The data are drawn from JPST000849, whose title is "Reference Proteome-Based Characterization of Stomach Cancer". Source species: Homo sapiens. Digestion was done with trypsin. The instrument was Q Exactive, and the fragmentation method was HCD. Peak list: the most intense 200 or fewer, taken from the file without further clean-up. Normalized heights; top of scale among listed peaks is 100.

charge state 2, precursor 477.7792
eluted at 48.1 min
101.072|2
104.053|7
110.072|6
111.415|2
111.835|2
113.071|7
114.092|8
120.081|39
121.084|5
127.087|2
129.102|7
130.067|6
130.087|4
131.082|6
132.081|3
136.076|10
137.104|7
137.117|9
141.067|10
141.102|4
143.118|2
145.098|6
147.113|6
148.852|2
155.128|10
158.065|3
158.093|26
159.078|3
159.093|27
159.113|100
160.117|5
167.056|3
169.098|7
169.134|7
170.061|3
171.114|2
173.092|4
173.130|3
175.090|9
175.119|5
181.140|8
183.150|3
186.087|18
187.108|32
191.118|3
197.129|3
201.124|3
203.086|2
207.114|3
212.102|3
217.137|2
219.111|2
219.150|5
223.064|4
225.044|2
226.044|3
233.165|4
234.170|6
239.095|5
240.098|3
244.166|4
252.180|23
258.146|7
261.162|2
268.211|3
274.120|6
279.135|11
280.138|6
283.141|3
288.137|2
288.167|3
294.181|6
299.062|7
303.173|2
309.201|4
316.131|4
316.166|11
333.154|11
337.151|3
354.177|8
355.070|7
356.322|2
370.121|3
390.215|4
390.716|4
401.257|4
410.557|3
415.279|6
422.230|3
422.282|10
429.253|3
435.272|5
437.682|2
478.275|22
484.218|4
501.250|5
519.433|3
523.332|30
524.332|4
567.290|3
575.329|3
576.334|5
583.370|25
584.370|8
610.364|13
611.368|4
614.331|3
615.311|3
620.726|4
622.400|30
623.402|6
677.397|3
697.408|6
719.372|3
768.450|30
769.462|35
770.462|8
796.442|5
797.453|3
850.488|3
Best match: SVANPAFLK[Label:13C(6)15N(2)] (99%)
Mods: a heavy SILAC label on K9
Elemental formula: C38[13C]6H71N9[15N]2O12
Mass error: +1.3 ppm
Explained intensity: 34%
Bonds covered: 6 of 8
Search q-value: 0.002
Order taken from the database: S1-V2, P5-A6
Peak assignments: Imm-F at 120.081, Imm-F iso1 at 121.084, y(1)-H2O at 137.117, y(1) at 155.128, a(2) at 159.113, a(2) iso1 at 160.117, b(2)-H2O at 169.098, b(2) at 187.108, b(3) at 258.146, y(2) at 268.211, ANP internal at 283.141, PAF internal at 316.166, b(4)-H2O at 354.177, y(3) at 415.279, PAFL internal at 429.253, y(5) at 583.370, y(5) iso1 at 584.370, y(6) at 697.408, y(7) at 768.450, y(8)-NH3 at 850.488